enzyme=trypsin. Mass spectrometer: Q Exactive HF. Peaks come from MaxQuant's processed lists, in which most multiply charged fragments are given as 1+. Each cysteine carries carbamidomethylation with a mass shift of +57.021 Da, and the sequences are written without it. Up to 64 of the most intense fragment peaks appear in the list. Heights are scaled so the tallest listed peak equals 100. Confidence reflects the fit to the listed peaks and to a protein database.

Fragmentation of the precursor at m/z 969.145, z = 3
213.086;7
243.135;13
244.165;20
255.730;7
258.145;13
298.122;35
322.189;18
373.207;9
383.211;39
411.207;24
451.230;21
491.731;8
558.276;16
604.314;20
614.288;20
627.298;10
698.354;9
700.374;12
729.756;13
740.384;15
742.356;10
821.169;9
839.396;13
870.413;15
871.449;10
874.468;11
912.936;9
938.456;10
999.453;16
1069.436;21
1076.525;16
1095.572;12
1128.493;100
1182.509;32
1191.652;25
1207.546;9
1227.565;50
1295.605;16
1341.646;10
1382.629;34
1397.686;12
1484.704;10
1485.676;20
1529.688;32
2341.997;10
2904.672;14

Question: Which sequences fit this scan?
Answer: ASFANIIETEFVVSGLVEEQQYEFR
Estimated probability: 99%
Close rivals: none

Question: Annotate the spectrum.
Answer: y8 = 1128.493 | y9 = 1227.565 | y3 = 451.230 | b6 = 604.314 | y4 = 614.288 | y2 = 322.189 | y7 = 999.453 | b10 = 1076.525 | y6 = 870.413 | internal SGL = 258.145 | b7-NH3 = 700.374 | y11 = 1397.686 | y12 = 1484.704 | y5 = 742.356

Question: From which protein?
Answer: Titin isoform X1 (ttn.2, A0AC58GHF7), residues 21187 to 21211.

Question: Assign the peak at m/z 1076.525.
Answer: The ion at m/z 1076.525 is b10, corresponding to the first 10 residues (ASFANIIETE), charge 1+.

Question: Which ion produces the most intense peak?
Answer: You are looking at y8 at m/z 1128.493, which corresponds to the last 8 residues (EEQQYEFR), charge 1+.

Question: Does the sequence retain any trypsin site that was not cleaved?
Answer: No, none.